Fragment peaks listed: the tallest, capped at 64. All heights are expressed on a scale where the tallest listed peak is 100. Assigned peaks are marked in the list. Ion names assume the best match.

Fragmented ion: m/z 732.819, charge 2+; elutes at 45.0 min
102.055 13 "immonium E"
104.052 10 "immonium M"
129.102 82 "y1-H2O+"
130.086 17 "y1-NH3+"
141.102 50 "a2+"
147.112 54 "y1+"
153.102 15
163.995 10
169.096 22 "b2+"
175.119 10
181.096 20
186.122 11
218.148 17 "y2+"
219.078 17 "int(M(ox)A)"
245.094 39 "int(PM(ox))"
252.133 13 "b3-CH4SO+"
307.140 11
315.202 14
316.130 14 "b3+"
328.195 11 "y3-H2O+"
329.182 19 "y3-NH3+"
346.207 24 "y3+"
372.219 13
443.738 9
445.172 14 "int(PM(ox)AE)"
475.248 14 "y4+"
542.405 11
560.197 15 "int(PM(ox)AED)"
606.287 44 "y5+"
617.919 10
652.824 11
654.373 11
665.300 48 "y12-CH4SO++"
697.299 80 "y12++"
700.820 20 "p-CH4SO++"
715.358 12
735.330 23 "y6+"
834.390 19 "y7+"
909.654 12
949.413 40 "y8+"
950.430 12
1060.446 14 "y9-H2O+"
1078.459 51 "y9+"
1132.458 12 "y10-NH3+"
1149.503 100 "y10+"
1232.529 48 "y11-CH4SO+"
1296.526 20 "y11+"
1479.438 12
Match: APM(ox)AEDVEMEQAK
Match confidence: 99%
Also possible: none found
Modifications: oxidation on M3
Elemental formula: C59H97N15O24S2
Theoretical neutral mass: 1463.6272 Da
Bond coverage: 12 of 12
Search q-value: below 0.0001
Measured neutral mass: 1463.623 Da

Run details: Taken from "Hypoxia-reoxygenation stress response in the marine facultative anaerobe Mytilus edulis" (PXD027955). Species of origin: Mytilus edulis. The sample: material: digestive gland mitochondria; extract: phosphoprotein enrichment; treatment: normoxic control. The protein sample was treated with trypsin for digestion. Acquisition instrument: Q Exactive.